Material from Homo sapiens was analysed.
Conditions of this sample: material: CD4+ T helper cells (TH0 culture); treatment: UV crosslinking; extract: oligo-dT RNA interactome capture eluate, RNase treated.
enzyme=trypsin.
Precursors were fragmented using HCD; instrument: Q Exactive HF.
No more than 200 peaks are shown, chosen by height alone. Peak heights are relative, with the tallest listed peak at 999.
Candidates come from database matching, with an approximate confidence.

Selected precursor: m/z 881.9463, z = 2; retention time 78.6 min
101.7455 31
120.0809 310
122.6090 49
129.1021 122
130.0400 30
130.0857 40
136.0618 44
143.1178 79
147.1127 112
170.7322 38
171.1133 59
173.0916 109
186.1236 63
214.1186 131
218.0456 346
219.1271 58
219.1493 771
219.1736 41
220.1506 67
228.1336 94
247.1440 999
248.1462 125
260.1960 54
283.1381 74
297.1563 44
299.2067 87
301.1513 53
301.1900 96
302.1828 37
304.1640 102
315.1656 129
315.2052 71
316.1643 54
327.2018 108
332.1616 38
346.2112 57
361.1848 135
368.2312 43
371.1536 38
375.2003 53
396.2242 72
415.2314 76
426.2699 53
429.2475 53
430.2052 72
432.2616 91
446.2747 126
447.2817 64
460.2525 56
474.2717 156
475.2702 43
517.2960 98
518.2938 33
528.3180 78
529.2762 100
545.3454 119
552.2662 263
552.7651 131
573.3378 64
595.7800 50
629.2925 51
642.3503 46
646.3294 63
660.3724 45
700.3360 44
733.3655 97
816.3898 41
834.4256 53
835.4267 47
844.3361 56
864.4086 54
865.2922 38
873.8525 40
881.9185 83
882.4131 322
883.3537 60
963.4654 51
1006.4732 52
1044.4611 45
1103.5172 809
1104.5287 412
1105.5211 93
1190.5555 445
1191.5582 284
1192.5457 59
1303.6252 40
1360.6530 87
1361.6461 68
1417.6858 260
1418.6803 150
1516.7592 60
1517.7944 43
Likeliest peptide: VFVGGLSPD(+57.02)TSEEQIK
Probability: 90%
Elemental formula: C77H123N19O28 | Theoretical neutral mass: 1761.8785 Da | Matched intensity: 69% | Backbone bonds with an ion: 13 of 15 | Residues whose order the peaks leave open: V1-F2, E13-Q14
Labelled peaks: y1 at 147.1127; y2 at 260.1960; y4 at 517.2960; y5 at 646.3294; y6 at 733.3655; y7 at 834.4256; y8 at 1006.4732; y9 at 1103.5172; y9++ at 552.2662; y10 at 1190.5555; y10++ at 595.7800; y11 at 1303.6252; y12 at 1360.6530; y13 at 1417.6858; y14 at 1516.7592; b2 at 247.1440; b3 at 346.2112; b5 at 460.2525; b6 at 573.3378; b7 at 660.3724; y1-H2O at 129.1021; y1-NH3 at 130.0857; y13-H2O++ at 700.3360; b7-H2O at 642.3503; a2 at 219.1493; a5 at 432.2616; a6 at 545.3454; internal-GL-CO at 143.1178; internal-GL at 171.1133; internal-VGG at 214.1186; internal-GGL at 228.1336; internal-FVG at 304.1640; internal-GGLS at 315.1656; internal-VGGL at 327.2018; internal-FVGG at 361.1848; internal-PD(+57.02)T at 371.1536; Imm-F at 120.0809; a2 isotope at 220.1506; b2 isotope at 248.1462; y9++ isotope at 552.7651; y7 isotope at 835.4267; y9 isotope at 1104.5287; y10 isotope at 1191.5582; y12 isotope at 1361.6461; y13 isotope at 1418.6803